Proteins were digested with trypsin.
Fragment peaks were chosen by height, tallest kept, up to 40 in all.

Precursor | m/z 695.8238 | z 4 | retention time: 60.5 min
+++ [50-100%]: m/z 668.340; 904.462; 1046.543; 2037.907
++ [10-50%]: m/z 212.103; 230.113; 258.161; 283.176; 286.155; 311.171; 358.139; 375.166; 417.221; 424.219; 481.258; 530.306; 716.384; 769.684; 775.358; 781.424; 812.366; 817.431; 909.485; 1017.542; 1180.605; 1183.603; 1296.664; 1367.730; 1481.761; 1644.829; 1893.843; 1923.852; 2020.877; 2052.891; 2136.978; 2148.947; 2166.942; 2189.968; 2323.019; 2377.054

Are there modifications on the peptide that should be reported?
Yes. Modification entry: glutathionylation on C8.

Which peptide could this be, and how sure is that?
AGTVWVNC(gsh)YNALHHQLPFGGYK
How sure: highly likely, 85%
Not ruled out: something else (less likely, 15%)

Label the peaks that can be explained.
b3-18 = 212.103; b3 = 230.113; VW-28 internal = 258.161; VW internal = 286.155; b4-18 = 311.171; y4 = 424.219; y6 = 668.340; y7 = 781.424; y8 = 909.485; y9 = 1046.543; y10 = 1183.603; y12 = 1367.730; y13 = 1481.761; y14 = 1644.829; y15 = 2052.891; y16 = 2166.942

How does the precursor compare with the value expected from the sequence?
Referenced to the computed m/z of 695.8232, the error is +0.9 ppm.